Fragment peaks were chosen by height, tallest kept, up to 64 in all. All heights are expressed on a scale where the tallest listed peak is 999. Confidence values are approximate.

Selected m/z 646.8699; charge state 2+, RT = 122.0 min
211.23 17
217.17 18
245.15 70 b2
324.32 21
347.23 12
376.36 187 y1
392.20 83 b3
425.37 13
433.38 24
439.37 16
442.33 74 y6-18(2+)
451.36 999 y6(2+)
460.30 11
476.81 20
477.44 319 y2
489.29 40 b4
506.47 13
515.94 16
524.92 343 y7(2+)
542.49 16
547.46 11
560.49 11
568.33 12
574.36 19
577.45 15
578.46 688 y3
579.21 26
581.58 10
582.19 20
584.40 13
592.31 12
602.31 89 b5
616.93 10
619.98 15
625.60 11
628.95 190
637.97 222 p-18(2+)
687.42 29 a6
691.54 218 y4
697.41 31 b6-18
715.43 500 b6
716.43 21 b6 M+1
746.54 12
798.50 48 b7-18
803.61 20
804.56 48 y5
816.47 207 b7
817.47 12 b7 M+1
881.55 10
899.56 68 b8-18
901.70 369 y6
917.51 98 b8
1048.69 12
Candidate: DEFPLLTTK(tmt) (firm, 99%)
Mods: a TMT 6/10/11-plex tag on K9; From protein: Thymidylate synthase (TYMS, P04818); Position in protein: 69-77; Neutral mass: 1291.725 Da; Stretches of unproven order: D1-E2

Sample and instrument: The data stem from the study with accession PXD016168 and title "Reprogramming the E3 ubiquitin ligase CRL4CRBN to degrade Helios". Species of origin: Homo sapiens. Conditions of this sample: run type: fraction series; strain: Jurkat; material: cells; health: T-cell acute lymphoblastic leukemia cell line; time: 4 hours; tmt channels: vehicle (DMSO) x3, ALV1 1 µM, ALV2 1 µM; fraction: 14. Protein cleavage by trypsin. Mass spectrometer: Orbitrap Fusion Lumos. Fragmentation method: CID. Fragment tolerance: 0.5 m/z.